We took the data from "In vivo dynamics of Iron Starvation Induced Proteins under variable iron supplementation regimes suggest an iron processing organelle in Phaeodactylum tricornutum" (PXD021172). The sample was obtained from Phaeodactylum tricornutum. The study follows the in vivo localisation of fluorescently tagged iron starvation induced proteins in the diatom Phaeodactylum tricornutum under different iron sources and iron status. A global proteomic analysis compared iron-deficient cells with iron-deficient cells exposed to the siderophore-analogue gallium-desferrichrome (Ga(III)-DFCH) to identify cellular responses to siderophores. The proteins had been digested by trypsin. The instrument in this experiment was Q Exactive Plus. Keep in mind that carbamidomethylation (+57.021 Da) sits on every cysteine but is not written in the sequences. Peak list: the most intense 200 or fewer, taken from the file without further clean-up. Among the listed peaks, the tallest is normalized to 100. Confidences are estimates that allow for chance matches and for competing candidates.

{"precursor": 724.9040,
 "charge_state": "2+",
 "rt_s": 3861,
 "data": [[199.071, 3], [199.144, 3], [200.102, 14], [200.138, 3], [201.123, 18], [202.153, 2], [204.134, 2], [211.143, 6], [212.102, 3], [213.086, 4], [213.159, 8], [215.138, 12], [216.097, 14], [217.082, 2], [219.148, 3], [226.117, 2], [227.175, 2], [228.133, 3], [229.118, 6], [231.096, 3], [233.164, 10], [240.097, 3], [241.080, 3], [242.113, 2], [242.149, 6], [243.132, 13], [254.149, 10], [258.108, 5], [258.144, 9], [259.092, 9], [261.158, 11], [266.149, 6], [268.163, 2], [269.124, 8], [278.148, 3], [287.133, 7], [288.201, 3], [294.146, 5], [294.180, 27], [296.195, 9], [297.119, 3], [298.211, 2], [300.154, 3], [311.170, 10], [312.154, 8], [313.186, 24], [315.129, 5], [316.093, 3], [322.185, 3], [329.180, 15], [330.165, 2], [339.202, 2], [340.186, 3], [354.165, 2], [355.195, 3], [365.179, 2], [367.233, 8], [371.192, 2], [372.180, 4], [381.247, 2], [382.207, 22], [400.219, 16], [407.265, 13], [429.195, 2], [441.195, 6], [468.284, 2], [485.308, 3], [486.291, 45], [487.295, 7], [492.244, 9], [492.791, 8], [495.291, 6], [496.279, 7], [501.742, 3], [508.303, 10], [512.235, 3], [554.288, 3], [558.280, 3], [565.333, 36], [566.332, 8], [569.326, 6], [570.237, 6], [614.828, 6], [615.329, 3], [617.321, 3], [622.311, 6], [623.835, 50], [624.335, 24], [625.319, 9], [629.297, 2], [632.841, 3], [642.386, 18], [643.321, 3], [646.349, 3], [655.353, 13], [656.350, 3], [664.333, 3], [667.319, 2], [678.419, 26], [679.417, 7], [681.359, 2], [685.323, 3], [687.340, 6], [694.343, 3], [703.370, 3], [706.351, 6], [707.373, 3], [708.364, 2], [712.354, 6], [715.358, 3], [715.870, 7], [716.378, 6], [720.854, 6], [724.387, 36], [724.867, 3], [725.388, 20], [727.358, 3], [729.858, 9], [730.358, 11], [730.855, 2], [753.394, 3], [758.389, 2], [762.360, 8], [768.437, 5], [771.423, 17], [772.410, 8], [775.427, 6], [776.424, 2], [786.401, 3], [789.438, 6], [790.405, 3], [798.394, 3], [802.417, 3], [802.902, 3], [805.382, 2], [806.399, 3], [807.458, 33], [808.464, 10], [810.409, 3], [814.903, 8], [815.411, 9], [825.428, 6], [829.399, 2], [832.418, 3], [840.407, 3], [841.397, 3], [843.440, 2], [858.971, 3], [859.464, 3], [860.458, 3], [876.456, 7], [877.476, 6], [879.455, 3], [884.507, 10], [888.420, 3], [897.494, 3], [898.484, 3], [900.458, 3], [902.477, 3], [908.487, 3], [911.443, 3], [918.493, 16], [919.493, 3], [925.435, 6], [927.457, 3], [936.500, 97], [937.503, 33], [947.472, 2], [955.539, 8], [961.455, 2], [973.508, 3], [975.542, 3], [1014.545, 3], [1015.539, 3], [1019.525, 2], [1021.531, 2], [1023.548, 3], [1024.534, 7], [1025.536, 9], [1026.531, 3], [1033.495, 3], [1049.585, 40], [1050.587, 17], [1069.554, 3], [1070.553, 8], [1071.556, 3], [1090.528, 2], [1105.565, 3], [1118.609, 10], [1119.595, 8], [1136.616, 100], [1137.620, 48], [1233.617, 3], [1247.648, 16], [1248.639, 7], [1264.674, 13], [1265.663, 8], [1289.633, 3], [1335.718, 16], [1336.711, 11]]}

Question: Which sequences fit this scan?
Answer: IAQSIEELGTIFK
Chance of being right: 99%

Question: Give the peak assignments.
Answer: y2 (294.180), y3 (407.265), y5 (565.333), y6 (678.419), y7 (807.458), y8 (936.500), y9 (1049.585), y10 (1136.616), y11 (1264.674), y11++ (632.841), y12 (1335.718), b3 (313.186), b4 (400.219), y8-H2O (918.493), y10-H2O (1118.609), y10-NH3 (1119.595), y11-NH3 (1247.648), y11-H2O++ (623.835), b4-H2O (382.207), b5-H2O (495.291), b5-NH3 (496.279), b6-NH3 (625.319), b10-H2O (1024.534), int AQ (200.102), int SI (201.123), int TI (215.138), int QS (216.097), int EE-CO (231.096), int IF-CO (233.164), int EE-H2O (241.080), int IE (243.132), int EE (259.092), int IF (261.158), int AQS-H2O (269.124), int AQS (287.133), int ELG (300.154), int QSI-H2O (311.170), int SIE-H2O (312.154), int QSI (329.180), int SIE (330.165), int EELG (429.195), y5 isotope (566.332), y11-H2O++ isotope (624.335), y6 isotope (679.417), y7 isotope (808.464), y8-H2O isotope (919.493), y8 isotope (937.503), y9 isotope (1050.587), y10 isotope (1137.620), y12 isotope (1336.711)